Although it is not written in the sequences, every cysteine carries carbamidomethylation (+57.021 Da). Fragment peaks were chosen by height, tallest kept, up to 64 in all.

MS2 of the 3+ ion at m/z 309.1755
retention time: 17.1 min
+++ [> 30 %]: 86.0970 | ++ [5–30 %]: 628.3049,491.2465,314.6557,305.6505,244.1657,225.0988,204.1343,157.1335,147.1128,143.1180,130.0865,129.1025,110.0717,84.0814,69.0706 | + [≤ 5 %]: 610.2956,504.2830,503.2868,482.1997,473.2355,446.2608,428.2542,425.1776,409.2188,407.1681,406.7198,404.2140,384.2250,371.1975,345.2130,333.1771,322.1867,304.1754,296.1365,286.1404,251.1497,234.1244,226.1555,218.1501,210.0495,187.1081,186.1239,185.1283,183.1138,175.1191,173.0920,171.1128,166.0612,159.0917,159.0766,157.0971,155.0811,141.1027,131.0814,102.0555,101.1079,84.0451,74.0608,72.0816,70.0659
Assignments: 147.1128 [y1+ +K] | 74.0608 [y1++] | 204.1343 [y2+ +G] | 333.1771 [y3+ +E] | 404.2140 [y4+ +A] | 491.2465 [y5+ +S] | 628.3049 [y6+ +H] | 314.6557 [y6++] | 371.1975 [y7++ +I] | 406.7198 [y8++ +A] | 185.1283 [b2+ +IA] | 129.1025 [y1-H2O+] | 130.0865 [y1-NH3+] | 186.1239 [y2-H2O+] | 187.1081 [y2-NH3+] | 473.2355 [y5-H2O+] | 610.2956 [y6-H2O+] | 305.6505 [y6-H2O++] | 157.1335 [a2+] | 131.0814 [SA-CO internal] | 159.0766 [SA internal] | 225.0988 [HS internal] | 251.1497 [IH internal] | 296.1365 [HSA internal] | 322.1867 [AIH internal] | 409.2188 [AIHS internal] | 425.1776 [HSAE internal] | 84.0451 [immonium E-H2O] | 84.0814 [immonium K-NH3] | 86.0970 [immonium L/I] | 101.1079 [immonium K] | 102.0555 [immonium E] | 110.0717 [immonium H]
First choice: IAIHSAEGK - confident, 99%
Mods: none
Calculated mass: 924.5029 Da
Precursor error: +1.9 ppm
Explained intensity: 80%
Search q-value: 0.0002
Precursor neutral mass: 924.505 Da
Residues the ladder does not order: none

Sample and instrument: Organisms in this study: Caenorhabditis elegans and Homo sapiens. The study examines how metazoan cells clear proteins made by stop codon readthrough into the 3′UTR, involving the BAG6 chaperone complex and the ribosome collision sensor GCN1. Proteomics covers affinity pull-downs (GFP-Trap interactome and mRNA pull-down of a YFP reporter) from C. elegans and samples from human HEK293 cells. The protease used was trypsin. Spectra were acquired by HCD fragmentation; the instrument was Q Exactive HF.